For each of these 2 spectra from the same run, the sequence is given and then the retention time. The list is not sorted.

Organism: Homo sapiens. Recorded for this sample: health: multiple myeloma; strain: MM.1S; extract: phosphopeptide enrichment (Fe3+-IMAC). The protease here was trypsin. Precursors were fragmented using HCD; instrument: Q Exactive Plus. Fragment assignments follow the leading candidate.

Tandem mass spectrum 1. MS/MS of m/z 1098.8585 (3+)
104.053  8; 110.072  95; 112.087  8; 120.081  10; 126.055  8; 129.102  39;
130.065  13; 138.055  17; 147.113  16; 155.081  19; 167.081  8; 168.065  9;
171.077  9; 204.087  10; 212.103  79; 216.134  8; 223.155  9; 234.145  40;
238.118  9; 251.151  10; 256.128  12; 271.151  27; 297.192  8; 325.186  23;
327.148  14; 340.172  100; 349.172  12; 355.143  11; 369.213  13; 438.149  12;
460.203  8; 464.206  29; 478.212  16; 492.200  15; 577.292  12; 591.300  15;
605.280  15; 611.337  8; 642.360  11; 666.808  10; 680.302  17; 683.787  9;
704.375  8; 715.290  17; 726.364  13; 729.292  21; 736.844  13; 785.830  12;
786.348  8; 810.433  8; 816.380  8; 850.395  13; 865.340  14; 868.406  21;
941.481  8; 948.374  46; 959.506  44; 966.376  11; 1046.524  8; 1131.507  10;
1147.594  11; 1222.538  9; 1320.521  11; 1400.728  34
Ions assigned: y1 +K (147.113); y2 +S (234.145); y3 +D (349.172); y4 +E (478.212); y5 +I (591.300); y6 +L (704.375); y9 +PGT (959.506); y10 +S (1046.524); y11 +T (1147.594); y14 +PGV (1400.728); b2 +RN (271.151); b3 +S(ph) (438.149); b7 (865.340); b8 +T (966.376); b11 +PPC(cam) (1320.521); b12++ +H (729.292); b13++ +L (785.830); y1-H2O (129.102); y2-H2O (216.134); y4-H2O (460.203); y9-H2O (941.481); b3-H3PO4 (340.172); b8-H3PO4 (868.406); b8-H2O (948.374); b11-H3PO4 (1222.538); b12-H3PO4++ (680.302); b13-H3PO4++ (736.844); internal-PG (155.081); internal-PN (212.103); internal-HL-CO (223.155); internal-PGT-H2O (238.118); internal-HL (251.151); internal-PGT (256.128); internal-LPN (325.186); internal-PPC(cam) (355.143); internal-PGTL (369.213); internal-PPC(cam)H (492.200); internal-PGTLIE (611.337); M immonium (104.053); H immonium (110.072); R-NH3 immonium (112.087)
Leading candidate: RNS(ph)PMAQTPPC(cam)HLPNIPGVTSPGTLIEDSK [99%]
Elution time: 189.5 minutes

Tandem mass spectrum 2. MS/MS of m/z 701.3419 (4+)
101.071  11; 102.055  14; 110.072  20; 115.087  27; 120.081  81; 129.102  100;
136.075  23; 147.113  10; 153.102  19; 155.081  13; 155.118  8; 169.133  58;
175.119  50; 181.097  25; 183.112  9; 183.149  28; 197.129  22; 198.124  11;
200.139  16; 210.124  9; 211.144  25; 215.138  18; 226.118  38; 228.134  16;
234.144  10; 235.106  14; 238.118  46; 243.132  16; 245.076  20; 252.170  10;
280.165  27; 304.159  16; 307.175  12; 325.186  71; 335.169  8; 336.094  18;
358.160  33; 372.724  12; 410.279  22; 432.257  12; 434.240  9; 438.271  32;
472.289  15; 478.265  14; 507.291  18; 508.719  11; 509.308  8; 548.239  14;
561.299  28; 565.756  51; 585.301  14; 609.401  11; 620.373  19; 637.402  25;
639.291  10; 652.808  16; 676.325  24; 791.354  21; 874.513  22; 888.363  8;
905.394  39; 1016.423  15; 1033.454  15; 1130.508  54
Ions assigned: y1 +R (175.119); y2 +E (304.159); y3 +K (432.257); y4 +E (561.299); y5 +D (676.325); y6 +D (791.354); y7 +N (905.394); y8 +Q (1033.454); y9 +P (1130.508); y9++ (565.756); y10++ +F (639.291); b2 +KA (200.139); b4 +PL (410.279); b6 +NI (637.402); y7-NH3 (888.363); y8-NH3 (1016.423); y8-NH3++ (508.719); b2-NH3 (183.112); b3-NH3 (280.165); b4-NH3++ (197.129); b5-NH3 (507.291); b6-NH3 (620.373); b9-H3PO4 (874.513); internal-PG (155.081); internal-PL-CO (183.149); internal-PQ-CO (198.124); internal-PL (211.144); internal-LE-CO (215.138); internal-PQ (226.118); internal-LN (228.134); internal-LE (243.132); internal-ED (245.076); internal-PLN (325.186); internal-PGT(ph) (336.094); internal-LED (358.160); internal-PLNI (438.271); Q immonium (101.071); E immonium (102.055); F immonium (120.081)
Leading candidate: KAPLNIPGT(ph)PVLEDFPQNDDEKER [99%]
Elution time: 182.6 minutes